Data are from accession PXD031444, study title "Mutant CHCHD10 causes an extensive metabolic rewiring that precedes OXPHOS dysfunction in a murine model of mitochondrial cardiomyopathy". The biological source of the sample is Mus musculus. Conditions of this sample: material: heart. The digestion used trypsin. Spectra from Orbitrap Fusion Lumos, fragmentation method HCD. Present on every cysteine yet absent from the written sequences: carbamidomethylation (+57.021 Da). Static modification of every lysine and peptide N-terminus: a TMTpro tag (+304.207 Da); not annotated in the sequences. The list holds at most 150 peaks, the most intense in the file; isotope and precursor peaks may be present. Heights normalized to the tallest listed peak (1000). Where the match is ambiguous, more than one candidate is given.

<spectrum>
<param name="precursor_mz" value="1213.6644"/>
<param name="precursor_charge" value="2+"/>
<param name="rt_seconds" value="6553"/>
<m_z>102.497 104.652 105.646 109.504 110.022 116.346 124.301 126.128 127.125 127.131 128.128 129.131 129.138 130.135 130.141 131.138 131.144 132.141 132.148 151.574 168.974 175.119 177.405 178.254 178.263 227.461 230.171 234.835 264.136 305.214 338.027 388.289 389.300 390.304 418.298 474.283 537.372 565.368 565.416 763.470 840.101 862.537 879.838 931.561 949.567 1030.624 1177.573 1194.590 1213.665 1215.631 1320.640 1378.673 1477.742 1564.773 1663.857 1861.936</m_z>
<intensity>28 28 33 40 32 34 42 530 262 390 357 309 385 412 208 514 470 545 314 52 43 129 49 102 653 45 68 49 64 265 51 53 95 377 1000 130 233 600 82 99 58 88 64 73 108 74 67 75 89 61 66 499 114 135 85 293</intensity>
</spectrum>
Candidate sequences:
#1 LFPTVSVPSNLNYSEWLR - very likely
Modifications: only the fixed ones
Calculated mass: 2425.2966 Da
Matched intensity: 82%
Backbone bonds with an ion: 9 of 17
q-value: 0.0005
Order not fixed by the main ion series: P3-T4, P8-S9, N10-E15, W16-L17
What each peak is: 126.128: reporter ion, 127.125: reporter ion, 127.131: reporter ion, 128.128: reporter ion, 129.131: reporter ion, 129.138: reporter ion, 130.135: reporter ion, 130.141: reporter ion, 131.138: reporter ion, 131.144: reporter ion, 132.141: reporter ion, 132.148: reporter ion, 175.119: y1, 305.214: intact tag, 390.304: a1, 418.298: b1, 474.283: y3, 537.372: a2, 565.368: b2, 763.470: b4, 862.537: b5, 931.561: b6-H2O, 949.567: b6, 1030.624: b7-H2O, 1177.573: y9-NH3, 1194.590: y9, 1378.673: y11, 1477.742: y12, 1564.773: y13, 1663.857: y14, 1861.936: y16